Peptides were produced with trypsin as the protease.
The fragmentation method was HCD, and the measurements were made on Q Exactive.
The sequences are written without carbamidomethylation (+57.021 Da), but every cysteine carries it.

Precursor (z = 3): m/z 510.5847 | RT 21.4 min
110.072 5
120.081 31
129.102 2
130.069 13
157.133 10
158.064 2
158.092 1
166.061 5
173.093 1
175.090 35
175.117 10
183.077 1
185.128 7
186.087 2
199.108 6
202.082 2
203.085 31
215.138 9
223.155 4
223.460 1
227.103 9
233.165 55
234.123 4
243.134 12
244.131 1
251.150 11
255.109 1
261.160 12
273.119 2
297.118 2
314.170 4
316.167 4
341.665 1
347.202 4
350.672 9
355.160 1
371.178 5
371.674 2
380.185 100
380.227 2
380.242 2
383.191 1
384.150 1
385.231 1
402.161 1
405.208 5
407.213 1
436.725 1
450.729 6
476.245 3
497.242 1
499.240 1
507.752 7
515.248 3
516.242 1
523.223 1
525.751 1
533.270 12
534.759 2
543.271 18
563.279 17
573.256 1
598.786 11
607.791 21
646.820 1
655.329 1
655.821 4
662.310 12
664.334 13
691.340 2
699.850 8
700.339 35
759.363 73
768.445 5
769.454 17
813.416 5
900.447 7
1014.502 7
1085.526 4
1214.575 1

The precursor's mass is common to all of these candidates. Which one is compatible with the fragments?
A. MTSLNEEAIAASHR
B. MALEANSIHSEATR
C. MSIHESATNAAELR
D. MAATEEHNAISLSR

(B)

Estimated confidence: 0.99
Fragment annotation:
| m/z | ion |
|---|---|
| 110.07 | immonium H |
| 158.09 | y1-NH3 |
| 175.09 | a2 |
| 175.12 | y1 |
| 203.09 | b2 |
| 255.11 | internal ANS-H2O |
| 273.12 | internal ANS |
| 314.17 | internal ALE |
| 316.17 | b3 |
| 341.67 | y6-H2O^2+ |
| 347.20 | y3 |
| 350.67 | y6^2+ |
| 402.16 | internal EANS |
| 407.21 | y7^2+ |
| 450.73 | y8^2+ |
| 476.25 | y4 |
| 499.24 | y9-NH3^2+ |
| 507.75 | y9^2+ |
| 516.24 | b5 |
| 534.76 | y10-NH3^2+ |
| 543.27 | y10^2+ |
| 563.28 | y5 |
| 598.79 | y11-H2O^2+ |
| 607.79 | y11^2+ |
| 655.33 | y12-H2O^2+ |
| 655.82 | y12-NH3^2+ |
| 664.33 | y12^2+ |
| 691.34 | y13-NH3^2+ |
| 699.85 | y13^2+ |
| 700.34 | y6 |
| 813.42 | y7 |
| 900.45 | y8 |
| 1014.50 | y9 |
| 1085.53 | y10 |
| 1214.58 | y11 |